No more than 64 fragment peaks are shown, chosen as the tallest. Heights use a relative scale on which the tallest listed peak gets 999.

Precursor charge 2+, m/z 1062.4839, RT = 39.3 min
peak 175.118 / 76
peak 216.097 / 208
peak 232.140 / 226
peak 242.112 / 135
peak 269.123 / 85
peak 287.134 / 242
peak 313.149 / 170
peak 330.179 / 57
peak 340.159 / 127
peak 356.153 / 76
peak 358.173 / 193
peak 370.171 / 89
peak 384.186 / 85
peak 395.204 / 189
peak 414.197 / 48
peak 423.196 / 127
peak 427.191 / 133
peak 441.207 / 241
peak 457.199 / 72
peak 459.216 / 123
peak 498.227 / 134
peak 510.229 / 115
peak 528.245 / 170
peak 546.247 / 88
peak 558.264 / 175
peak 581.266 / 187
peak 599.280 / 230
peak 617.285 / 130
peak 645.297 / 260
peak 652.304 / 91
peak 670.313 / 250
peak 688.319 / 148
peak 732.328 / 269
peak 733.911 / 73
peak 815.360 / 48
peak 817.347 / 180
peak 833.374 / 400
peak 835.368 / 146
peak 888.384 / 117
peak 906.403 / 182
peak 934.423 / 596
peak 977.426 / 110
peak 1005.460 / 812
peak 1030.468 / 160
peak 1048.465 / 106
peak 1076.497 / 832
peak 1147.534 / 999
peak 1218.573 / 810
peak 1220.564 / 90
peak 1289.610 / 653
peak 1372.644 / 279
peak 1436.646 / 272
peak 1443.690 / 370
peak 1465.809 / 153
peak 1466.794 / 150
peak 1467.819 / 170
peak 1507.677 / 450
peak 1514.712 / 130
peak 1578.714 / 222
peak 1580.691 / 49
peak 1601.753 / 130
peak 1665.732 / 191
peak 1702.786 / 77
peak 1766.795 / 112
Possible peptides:
* SGAAATSAAM(+15.99)AAAAATTSSYYGR | 99%
Elemental formula: C87H138N26O34S | Calculated mass: 2122.9589 Da | Error: -2.7 ppm | Matched intensity: 84% | Bond coverage: 20 of 22 | Protein match: RNA-binding protein 4B (RBM4B, Q9BQ04) | Position in protein: 279-301 | Organism: Homo sapiens
What each peak is: y11 = 1147.534 | y10 = 1076.497 | y9 = 1005.460 | y12 = 1218.573 | y13 = 1289.610 | y8 = 934.423 | y15 = 1507.677 | y7 = 833.374 | y15-CH4SO = 1443.690 | y14-CH4SO = 1372.644 | y14 = 1436.646 | y6 = 732.328 | y5 = 645.297 | b9-H2O = 670.313 | b4 = 287.134 | b6-H2O = 441.207 | b8-H2O = 599.280 | y2 = 232.140 | y16 = 1578.714 | b3 = 216.097 | b5 = 358.173 | y17 = 1665.732 | y3 = 395.204 | b11 = 906.403 | b10-H2O = 817.347 | y4 = 558.264 | b7-H2O = 528.245 | b13-H2O = 1030.468 | b9 = 688.319 | b10 = 835.368 | y16-CH4SO = 1514.712 | b8 = 617.285 | y17-CH4SO = 1601.753 | b5-H2O = 340.159 | b6 = 459.216 | b11-H2O = 888.384 | y18 = 1766.795 | b12 = 977.426 | b13 = 1048.465 | b7 = 546.247 | b4-H2O = 269.123 | y1 = 175.118 | a5 = 330.179 | y7-H2O = 815.360

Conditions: Taxon: Homo sapiens. Which fragmentation method? HCD.